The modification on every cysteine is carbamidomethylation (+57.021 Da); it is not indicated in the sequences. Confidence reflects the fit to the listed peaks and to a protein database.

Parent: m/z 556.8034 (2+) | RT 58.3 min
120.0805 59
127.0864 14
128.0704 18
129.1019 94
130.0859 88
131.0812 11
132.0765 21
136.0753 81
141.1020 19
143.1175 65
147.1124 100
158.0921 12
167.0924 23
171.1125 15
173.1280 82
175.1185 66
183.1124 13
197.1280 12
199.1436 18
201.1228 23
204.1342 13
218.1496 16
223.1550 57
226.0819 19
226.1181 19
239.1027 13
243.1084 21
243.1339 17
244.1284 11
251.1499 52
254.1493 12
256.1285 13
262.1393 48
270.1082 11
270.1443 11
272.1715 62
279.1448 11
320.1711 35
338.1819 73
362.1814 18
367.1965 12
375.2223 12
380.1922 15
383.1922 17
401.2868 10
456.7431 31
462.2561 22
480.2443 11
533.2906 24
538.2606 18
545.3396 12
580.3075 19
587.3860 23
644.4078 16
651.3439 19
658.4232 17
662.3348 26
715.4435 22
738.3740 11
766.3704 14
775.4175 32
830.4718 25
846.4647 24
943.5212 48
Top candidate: SLHLEASLDK
How sure: very strong
Modified residues: none
Formula: C48H81N13O17
Calculated mass: 1111.5873 Da
Precursor error: +4.4 ppm
Bonds covered: 8 of 9
Protein match: Beta-arrestin-2 (ARRB2, P32121)
Protein positions: 197-206
Precursor neutral mass: 1111.592 Da
Order taken from the database: S1-L2
Labelled peaks: y1 at 147.1124 | y2 at 262.1393 | y3 at 375.2223 | y4 at 462.2561 | y5 at 533.2906 | y6 at 662.3348 | y7 at 775.4175 | y8++ at 456.7431 | b2 at 201.1228 | b3 at 338.1819 | b5 at 580.3075 | b6 at 651.3439 | b7 at 738.3740 | y1-H2O at 129.1019 | y1-NH3 at 130.0859 | y2-H2O at 244.1284 | b2-H2O at 183.1124 | b3-H2O at 320.1711 | a2 at 173.1280 | int. HLE-H2O at 362.1814 | int. HLE at 380.1922

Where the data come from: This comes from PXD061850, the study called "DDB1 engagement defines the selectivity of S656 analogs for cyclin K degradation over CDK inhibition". Source species: Homo sapiens. Enzymatic digestion was performed using trypsin. Fragmentation by HCD; spectra measured on Q Exactive HF.